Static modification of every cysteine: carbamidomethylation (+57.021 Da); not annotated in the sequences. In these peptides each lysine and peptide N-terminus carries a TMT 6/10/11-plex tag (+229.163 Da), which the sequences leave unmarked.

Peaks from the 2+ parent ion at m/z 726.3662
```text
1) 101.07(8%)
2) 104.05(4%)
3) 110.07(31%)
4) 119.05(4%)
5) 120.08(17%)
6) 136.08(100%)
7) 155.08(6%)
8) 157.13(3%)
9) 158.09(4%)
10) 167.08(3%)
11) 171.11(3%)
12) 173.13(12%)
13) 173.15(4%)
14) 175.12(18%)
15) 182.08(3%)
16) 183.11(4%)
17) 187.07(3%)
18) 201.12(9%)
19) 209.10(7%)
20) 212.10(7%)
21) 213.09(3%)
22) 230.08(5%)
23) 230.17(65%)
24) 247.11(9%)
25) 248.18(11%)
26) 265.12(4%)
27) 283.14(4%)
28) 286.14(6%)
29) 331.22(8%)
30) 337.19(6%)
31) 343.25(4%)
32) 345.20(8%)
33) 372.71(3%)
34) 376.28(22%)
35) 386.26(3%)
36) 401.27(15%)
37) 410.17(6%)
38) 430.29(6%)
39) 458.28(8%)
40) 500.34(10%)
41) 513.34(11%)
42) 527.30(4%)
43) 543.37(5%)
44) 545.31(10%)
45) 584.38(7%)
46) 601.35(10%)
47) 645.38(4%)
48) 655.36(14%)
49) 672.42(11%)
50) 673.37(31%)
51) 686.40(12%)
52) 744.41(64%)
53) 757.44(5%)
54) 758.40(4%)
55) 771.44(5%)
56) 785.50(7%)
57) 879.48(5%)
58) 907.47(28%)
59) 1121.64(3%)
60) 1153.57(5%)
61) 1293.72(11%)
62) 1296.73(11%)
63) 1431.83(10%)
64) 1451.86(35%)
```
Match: DISQAYYTVY
Estimated probability: 0.99
Other possibilities: nothing close
Mods: only the fixed ones
Formula: C65[13C]4H99N12[15N]O21
Calculated mass: 1450.7183 Da
Error: -0.3 ppm
Share of listed intensity explained: 47%
Bonds covered: 7 of 9
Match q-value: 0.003
From protein: Annexin A3 (ANXA3, P12429)
Precursor neutral mass: 1450.718 Da
Termini: one end was not made by the enzyme
Order not fixed by the main ion series: Y7-V9
Annotated peaks:
```text
1) 101.07(8%) imm Q
2) 104.05(4%) unassigned
3) 110.07(31%) unassigned
4) 119.05(4%) unassigned
5) 120.08(17%) unassigned
6) 136.08(100%) imm Y
7) 155.08(6%) unassigned
8) 157.13(3%) unassigned
9) 158.09(4%) unassigned
10) 167.08(3%) unassigned
11) 171.11(3%) unassigned
12) 173.13(12%) unassigned
13) 173.15(4%) unassigned
14) 175.12(18%) unassigned
15) 182.08(3%) y1
16) 183.11(4%) unassigned
17) 187.07(3%) unassigned
18) 201.12(9%) unassigned
19) 209.10(7%) unassigned
20) 212.10(7%) unassigned
21) 213.09(3%) unassigned
22) 230.08(5%) unassigned
23) 230.17(65%) intact tag
24) 247.11(9%) unassigned
25) 248.18(11%) unassigned
26) 265.12(4%) unassigned
27) 283.14(4%) unassigned
28) 286.14(6%) unassigned
29) 331.22(8%) unassigned
30) 337.19(6%) unassigned
31) 343.25(4%) unassigned
32) 345.20(8%) b1
33) 372.71(3%) unassigned
34) 376.28(22%) unassigned
35) 386.26(3%) unassigned
36) 401.27(15%) unassigned
37) 410.17(6%) unassigned
38) 430.29(6%) a2
39) 458.28(8%) b2
40) 500.34(10%) unassigned
41) 513.34(11%) unassigned
42) 527.30(4%) b3-18
43) 543.37(5%) unassigned
44) 545.31(10%) b3
45) 584.38(7%) unassigned
46) 601.35(10%) unassigned
47) 645.38(4%) a4
48) 655.36(14%) b4-18
49) 672.42(11%) unassigned
50) 673.37(31%) b4
51) 686.40(12%) unassigned
52) 744.41(64%) b5
53) 757.44(5%) unassigned
54) 758.40(4%) unassigned
55) 771.44(5%) unassigned
56) 785.50(7%) unassigned
57) 879.48(5%) a6
58) 907.47(28%) b6
59) 1121.64(3%) unassigned
60) 1153.57(5%) b8-18
61) 1293.72(11%) unassigned
62) 1296.73(11%) unassigned
63) 1431.83(10%) unassigned
64) 1451.86(35%) unassigned
```

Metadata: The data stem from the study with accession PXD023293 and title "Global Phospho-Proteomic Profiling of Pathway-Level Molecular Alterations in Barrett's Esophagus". Sample from Homo sapiens. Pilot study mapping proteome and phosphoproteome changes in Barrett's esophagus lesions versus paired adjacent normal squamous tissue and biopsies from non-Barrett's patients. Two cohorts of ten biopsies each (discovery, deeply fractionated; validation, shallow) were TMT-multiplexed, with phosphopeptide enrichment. The sample: material: esophageal biopsy; multiplexed: Barrett's esophagus, paired adjacent normal and non-Barrett's control biopsies. Proteolysis was carried out with trypsin. What were the spectra measured on? Q Exactive HF-X. These are deconvoluted peaks, so an ion of higher charge, the precursor included, can appear at its 1+ m/z.